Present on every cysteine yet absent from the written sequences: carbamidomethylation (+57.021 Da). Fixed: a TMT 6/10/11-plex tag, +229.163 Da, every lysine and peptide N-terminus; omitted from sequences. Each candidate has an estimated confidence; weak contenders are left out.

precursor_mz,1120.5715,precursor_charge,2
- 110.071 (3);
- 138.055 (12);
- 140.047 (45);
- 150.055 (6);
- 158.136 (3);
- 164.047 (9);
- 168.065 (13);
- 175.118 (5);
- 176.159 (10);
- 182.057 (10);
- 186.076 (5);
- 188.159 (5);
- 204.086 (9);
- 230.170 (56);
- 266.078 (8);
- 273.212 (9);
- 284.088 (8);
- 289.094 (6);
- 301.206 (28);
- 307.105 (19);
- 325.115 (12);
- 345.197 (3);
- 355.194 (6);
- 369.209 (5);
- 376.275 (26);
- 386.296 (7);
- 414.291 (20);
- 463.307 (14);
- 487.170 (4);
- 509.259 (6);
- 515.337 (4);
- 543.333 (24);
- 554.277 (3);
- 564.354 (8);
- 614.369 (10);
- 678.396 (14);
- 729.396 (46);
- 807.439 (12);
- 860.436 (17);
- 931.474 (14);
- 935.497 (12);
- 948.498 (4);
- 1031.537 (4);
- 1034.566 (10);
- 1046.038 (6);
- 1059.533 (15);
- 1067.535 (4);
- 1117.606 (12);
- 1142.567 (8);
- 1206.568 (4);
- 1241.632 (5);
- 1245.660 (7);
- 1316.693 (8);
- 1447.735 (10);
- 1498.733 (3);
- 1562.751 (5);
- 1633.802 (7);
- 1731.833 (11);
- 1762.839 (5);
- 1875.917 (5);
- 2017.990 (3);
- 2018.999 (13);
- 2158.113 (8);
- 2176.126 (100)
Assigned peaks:
376.275 → y1 +K
463.307 → y2 +S
564.354 → y3 +T
678.396 → y4 +N
807.439 → y5 +E
935.497 → y6 +Q
1034.566 → y7 +V
301.206 → b1 +A
414.291 → b2 +I
543.333 → b3 +E
614.369 → b4 +A
729.396 → b5 +D
860.436 → b6 +M
931.474 → b7 +A
1059.533 → b8 +Q
1206.568 → b9 +M(ox)
1117.606 → y8-CH4SO
1245.660 → y9-CH4SO
1316.693 → y10-CH4SO
1447.735 → y11-CH4SO
1633.802 → y13-CH4SO
1762.839 → y14-CH4SO
1875.917 → y15-CH4SO
1142.567 → b9-CH4SO
1241.632 → b10-CH4SO
1498.733 → b12-CH4SO
273.212 → a1
386.296 → a2
515.337 → a3
1031.537 → a8
230.170 → intact tag
First choice: AIEADMAQM(ox)VQENTSK (very strong, 99%)
Modifications: oxidation on M9
Calculated mass: 2239.1230 Da
Precursor error: +2.4 ppm
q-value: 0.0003
Order not shown by the fragments: none

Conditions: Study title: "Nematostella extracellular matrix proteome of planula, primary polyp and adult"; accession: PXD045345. The sample derives from Nematostella vectensis. Mesoglea decellularized with N-lauryl-sarcosinate and water washes; proteins solubilized in 1 M DTT at 90 °C, TCA precipitated, SP3 trypsin digestion, TMT10plex labelling pooled as TMT9plex, offline high pH RP fractionation, LC-MS/MS on Q Exactive. The sample: material: decellularized mesoglea (extracellular matrix). Digest: trypsin. Acquired on Q Exactive.